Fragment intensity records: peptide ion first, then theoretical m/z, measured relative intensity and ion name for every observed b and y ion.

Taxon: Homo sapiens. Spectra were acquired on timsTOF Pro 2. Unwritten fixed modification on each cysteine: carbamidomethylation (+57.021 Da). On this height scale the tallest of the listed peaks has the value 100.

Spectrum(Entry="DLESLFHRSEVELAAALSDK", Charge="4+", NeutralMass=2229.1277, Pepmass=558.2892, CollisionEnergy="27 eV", msms=[(338.187,56,"y7^2"),(349.172,30,"y3"),(462.256,40,"y4"),(533.293,36,"y5"),(543.272,55,"b9^2"),(604.330,27,"y6"),(607.794,45,"b10^2"),(657.328,26,"b11^2"),(675.367,40,"y7"),(694.873,33,"y13^2"),(721.849,30,"b12^2"),(778.391,100,"b13^2"),(813.910,43,"b14^2"),(849.428,23,"b15^2"),(884.947,41,"b16^2")])

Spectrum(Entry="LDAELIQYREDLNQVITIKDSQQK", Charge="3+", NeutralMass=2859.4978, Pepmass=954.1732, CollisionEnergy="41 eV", msms=[(429.198,85,"b4"),(474.261,89,"y8^2"),(490.262,47,"y4"),(530.803,70,"y9^2"),(542.282,56,"b5"),(605.289,64,"y5"),(644.367,82,"y11^2"),(673.833,77,"b11^2"),(701.388,25,"y12^2"),(733.384,68,"y6"),(846.468,51,"y7"),(851.426,53,"b14^2"),(900.960,78,"b15^2"),(947.516,100,"y8"),(957.502,87,"b16^2"),(958.016,50,"y16^2"),(1008.026,41,"b17^2"),(1039.547,86,"y17^2"),(1060.600,27,"y9"),(1159.668,44,"y10"),(1186.129,60,"b20^2"),(1459.743,20,"b12"),(1514.854,44,"y13")])

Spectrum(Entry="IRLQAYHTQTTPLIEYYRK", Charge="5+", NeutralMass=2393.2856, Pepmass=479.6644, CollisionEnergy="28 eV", msms=[(441.751,83,"b7^2"),(511.335,54,"b4"),(541.306,100,"y8^2"),(556.304,95,"b9^2"),(629.341,66,"y4"),(745.436,68,"b6"),(758.383,41,"y5"),(825.436,46,"y13^2"),(871.467,31,"y6"),(883.483,8,"b15^2"),(984.551,70,"y7"),(1081.604,43,"y8")])

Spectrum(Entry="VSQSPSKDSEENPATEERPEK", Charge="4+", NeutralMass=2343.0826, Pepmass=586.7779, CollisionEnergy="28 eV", msms=[(458.722,23,"b9^2"),(523.243,82,"b10^2"),(528.770,100,"y9^2"),(585.791,22,"y10^2"),(586.283,52,"b6"),(644.786,97,"b12^2"),(650.312,45,"y11^2"),(658.352,52,"y5"),(815.863,37,"y14^2"),(888.442,47,"y7"),(971.953,86,"y17^2"),(1015.469,49,"y18^2")])